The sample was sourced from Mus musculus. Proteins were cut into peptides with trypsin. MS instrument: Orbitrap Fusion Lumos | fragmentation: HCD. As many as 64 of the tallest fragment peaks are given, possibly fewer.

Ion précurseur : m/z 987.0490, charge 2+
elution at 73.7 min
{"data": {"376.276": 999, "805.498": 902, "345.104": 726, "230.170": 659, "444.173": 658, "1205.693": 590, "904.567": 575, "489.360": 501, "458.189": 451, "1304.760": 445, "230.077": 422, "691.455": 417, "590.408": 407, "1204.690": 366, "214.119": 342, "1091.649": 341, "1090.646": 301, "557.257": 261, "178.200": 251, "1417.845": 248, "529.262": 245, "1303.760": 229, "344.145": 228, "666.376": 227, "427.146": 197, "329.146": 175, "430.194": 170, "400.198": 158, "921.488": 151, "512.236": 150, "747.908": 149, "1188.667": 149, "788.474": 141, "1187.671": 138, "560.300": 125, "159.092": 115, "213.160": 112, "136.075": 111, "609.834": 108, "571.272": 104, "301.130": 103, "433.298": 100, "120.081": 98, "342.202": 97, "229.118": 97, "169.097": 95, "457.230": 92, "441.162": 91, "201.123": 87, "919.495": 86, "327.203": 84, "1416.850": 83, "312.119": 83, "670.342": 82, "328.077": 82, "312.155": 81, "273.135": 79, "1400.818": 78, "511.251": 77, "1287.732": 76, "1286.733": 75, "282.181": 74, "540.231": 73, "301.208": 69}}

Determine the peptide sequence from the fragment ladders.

The precursor ion at m/z 987.0490 carries charge 2+, so its neutral mass is 1972.083 Da.

y series, read from the C-terminus, beginning at water plus a proton (19.018):
y1 376.276: +357.258 = K(+229.16)
y2 489.360: +113.084 = L/I
y3 590.408: +101.048 = T
y4 691.455: +101.047 = T
y5 805.498: +114.043 = N
y6 904.567: +99.069 = V
y7 1090.646: +186.079 = W
y8 1204.690: +114.044 = N
y9 1303.760: +99.070 = V
y10 1416.850: +113.090 = L/I
Remainder from the last y ion to MH+: 556.24 = a gap, not read here

Here is the b series, read from the N-terminus and starting from a proton (1.007):
b2 214.119: +213.112 = a gap (could be G + R, or N + V, in either order)
b3 329.146: +115.027 = D
b4 444.173: +115.027 = D
b5 557.257: +113.084 = L/I
b6 670.342: +113.085 = L/I

Result: (213.112 Da)DDLLVNWVNTTLK(+229.16), incomplete where a mass is shown. Each L may be isoleucine.

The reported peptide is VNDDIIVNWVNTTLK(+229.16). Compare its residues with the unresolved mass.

Gap 213.112 -> VN (213.111)
Its calculated mass is 1972.083 Da, and the precursor gives 1972.083.

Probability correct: 0.99
Assigned peaks: y1 376.276; y2 489.360; y3 590.408; y4 691.455; y5 805.498; y6 904.567; y7 1090.646; y8 1204.690; y9 1303.760; y10 1416.850; b2 214.119; b3 329.146; b4 444.173; b5 557.257; b6 670.342; y5-NH3 788.474; y8-NH3 1187.671; y9-NH3 1286.733; b3-NH3 312.119; b4-NH3 427.146; b5-NH3 540.231; a5 529.262; internal DI-CO 201.123; internal IV 213.160; internal DI 229.118; internal ND 230.077; internal NW-CO 273.135; internal NW 301.130; internal IVN 327.203; internal DII 342.202; internal DDI 344.145; internal NDD 345.104; internal VNW 400.198; internal DDII 457.230; internal NDDI 458.189; W immonium 159.092; tag ion 230.170; y7 isotope 1091.649; y8-NH3 isotope 1188.667; y9-NH3 isotope 1287.732